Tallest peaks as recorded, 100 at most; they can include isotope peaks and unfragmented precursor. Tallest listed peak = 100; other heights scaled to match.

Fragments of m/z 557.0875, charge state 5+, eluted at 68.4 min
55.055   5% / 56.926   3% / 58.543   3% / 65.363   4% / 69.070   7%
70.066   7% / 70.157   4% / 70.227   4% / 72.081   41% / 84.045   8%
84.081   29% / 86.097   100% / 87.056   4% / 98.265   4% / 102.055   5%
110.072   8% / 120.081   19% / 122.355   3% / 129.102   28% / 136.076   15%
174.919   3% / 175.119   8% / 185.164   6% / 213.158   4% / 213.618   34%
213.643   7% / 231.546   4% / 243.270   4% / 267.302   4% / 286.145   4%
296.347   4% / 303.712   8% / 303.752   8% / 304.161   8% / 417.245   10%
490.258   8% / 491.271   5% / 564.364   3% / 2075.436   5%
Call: KVDFIAANHIEYVDYKDTELLER - 60%
Fragment annotation: 86.097 [imm(L/I)]; 72.081 [imm(V)]; 84.081 [imm(K-NH3)]; 120.081 [imm(F)]; 136.076 [imm(Y)]; 417.245 [y3]; 175.119 [y1]; 490.258 [b4]; 110.072 [imm(H)]; 304.161 [y2]; 84.045 [imm(E-H2O)]; 102.055 [imm(E)]; 87.056 [imm(N)]; 286.145 [y2-H2O]

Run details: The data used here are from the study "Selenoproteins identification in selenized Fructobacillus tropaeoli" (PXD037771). This one is from Fructobacillus tropaeoli. Conditions of this sample: strain: CRL 2034; material: cell-free extract; medium: MRSf; time: 24 h growth; extract: size-exclusion chromatography selenium peak fraction, trypsin digest. Digestion: trypsin. The spectra come from Q Exactive HF, and fragmentation was by HCD.